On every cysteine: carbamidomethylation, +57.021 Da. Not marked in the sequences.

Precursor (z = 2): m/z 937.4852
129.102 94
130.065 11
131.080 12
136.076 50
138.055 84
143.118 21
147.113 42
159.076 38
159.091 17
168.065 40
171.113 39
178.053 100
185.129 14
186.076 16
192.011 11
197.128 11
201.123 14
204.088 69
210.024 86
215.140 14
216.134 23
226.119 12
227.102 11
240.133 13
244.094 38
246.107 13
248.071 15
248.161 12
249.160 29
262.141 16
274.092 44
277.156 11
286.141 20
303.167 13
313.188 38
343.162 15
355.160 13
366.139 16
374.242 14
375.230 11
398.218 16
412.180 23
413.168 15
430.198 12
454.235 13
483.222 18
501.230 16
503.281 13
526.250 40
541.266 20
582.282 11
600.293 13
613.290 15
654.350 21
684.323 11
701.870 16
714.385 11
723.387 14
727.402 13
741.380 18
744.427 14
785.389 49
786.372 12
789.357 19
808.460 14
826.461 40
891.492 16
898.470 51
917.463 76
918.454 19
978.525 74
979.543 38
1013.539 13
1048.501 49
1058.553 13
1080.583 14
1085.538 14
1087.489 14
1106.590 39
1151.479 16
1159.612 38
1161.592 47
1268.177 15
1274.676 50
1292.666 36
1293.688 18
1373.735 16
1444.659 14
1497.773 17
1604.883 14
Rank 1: AVDQSVLLMKPDAELSAS
Posterior probability: 99%
Modified residues: none | Elemental formula: C80H136N20O29S | Error: +3.0 ppm | Matched intensity: 25% | Cleavages seen: 9 of 17 | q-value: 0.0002 | Protein match: Alpha-2-macroglobulin (A2M, P01023) | Species: Homo sapiens | Termini: one end was not made by the enzyme | Order taken from the database: A1-V2, Q4-S5, P11-E14, L15-S18
Annotated peaks:
ion	m/z
a2	143.118
y2-H2O	159.076
b2	171.113
y3-H2O	246.107
b3	286.141
internal VDQ	343.162
internal PDAE	413.168
b5-H2O	483.222
b5	501.230
internal PDAEL	526.250
b6-H2O	582.282
b6	600.293
y8	789.357
b8-H2O	808.460
b8	826.461
y9	917.463
y10	1048.501
y11	1161.592
y12	1274.676
y13	1373.735
b14	1497.773

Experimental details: Sample source (organism): Homo sapiens. Sample conditions: material: depleted plasma; treatment: adalimumab; clinical group: axial spondyloarthritis, non-responder. The peptides result from digestion with trypsin. Which instrument? Q Exactive HF.